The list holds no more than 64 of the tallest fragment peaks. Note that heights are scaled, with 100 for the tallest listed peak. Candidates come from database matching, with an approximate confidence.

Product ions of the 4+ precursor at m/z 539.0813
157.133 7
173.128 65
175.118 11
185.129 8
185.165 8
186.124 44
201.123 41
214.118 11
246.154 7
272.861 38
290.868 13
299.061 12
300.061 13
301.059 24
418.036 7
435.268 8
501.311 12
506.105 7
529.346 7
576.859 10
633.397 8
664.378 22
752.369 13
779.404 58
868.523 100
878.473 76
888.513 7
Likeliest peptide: LKPYTTLALVGKPELGILAR
Reliability: 90%
Runners-up: none
Chemical formula: C101H173N25O26
Theoretical neutral mass: 2152.2984 Da
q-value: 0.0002
Protein match: Serine/threonine-protein kinase MEC1 (MEC1, P38111)
Observed mass: 2152.296 Da
Order not fixed by the main ion series: L1-A8, V10-K12, P13-L15, G16-L18
Explained peaks:
157.133 7 none
173.128 65 none
175.118 11 y1
185.129 8 none
185.165 8 none
186.124 44 none
201.123 41 none
214.118 11 none
246.154 7 y2
272.861 38 none
290.868 13 none
299.061 12 none
300.061 13 none
301.059 24 none
418.036 7 none
435.268 8 none
501.311 12 b9(2+)
506.105 7 none
529.346 7 y5
576.859 10 y11(2+)
633.397 8 y12(2+)
664.378 22 none
752.369 13 none
779.404 58 none
868.523 100 y8
878.473 76 none
888.513 7 b8

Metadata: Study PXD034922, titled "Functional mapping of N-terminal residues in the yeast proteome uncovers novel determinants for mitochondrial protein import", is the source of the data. Sample origin: Saccharomyces cerevisiae. The sample: strain: BY4741; material: cells; genotype: NAT3-protein A tagged; treatment: bait Nat3p (NatB); extract: IgG affinity purification of translating ribosomes (sel-TRAP). The enzyme used for digestion was trypsin. How were the spectra acquired? On Q Exactive, using HCD.